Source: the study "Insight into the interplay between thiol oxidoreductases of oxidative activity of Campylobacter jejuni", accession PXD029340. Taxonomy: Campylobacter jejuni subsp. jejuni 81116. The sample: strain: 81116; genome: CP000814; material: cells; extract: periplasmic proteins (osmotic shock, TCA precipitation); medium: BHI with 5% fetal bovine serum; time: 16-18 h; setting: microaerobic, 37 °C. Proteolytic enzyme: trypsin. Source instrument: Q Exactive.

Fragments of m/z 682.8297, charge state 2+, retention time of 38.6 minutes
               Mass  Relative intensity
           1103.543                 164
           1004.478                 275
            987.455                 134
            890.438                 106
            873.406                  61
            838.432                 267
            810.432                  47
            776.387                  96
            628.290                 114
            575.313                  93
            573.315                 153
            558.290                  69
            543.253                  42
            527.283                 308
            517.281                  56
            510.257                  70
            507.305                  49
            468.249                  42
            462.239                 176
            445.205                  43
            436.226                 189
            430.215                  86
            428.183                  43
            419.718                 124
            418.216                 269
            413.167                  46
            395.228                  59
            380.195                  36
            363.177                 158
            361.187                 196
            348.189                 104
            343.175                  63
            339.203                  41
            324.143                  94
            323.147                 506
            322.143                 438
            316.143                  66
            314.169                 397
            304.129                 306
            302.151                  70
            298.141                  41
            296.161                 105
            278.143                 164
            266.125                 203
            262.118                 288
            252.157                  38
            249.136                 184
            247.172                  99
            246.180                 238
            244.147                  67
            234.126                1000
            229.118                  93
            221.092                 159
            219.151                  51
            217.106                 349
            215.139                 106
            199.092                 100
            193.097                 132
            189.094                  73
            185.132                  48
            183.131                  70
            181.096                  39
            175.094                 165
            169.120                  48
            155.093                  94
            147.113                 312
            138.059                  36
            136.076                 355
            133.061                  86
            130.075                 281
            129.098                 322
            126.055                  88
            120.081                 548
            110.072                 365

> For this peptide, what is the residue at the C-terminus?
Lysine, written K.

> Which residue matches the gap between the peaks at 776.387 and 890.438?
The gap is 114.051, which matches asparagine (N), residue mass 114.043.

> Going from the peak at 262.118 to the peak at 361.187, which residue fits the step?
The separation is 99.069, consistent with valine (V) at residue mass 99.068.

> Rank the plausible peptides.
NFVNNSNLNNSK - 0.99

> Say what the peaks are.
mz,ion
120.081,Imm-F
147.113,y1
234.126,a2
262.118,b2
343.175,b3-18
348.189,y3
361.187,b3
445.205,y4-17
558.290,y5-17
575.313,y5
776.387,y7
873.406,y8-17
890.438,y8
987.455,y9-17
1004.478,y9
1103.543,y10

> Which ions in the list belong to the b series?
b2 and b3.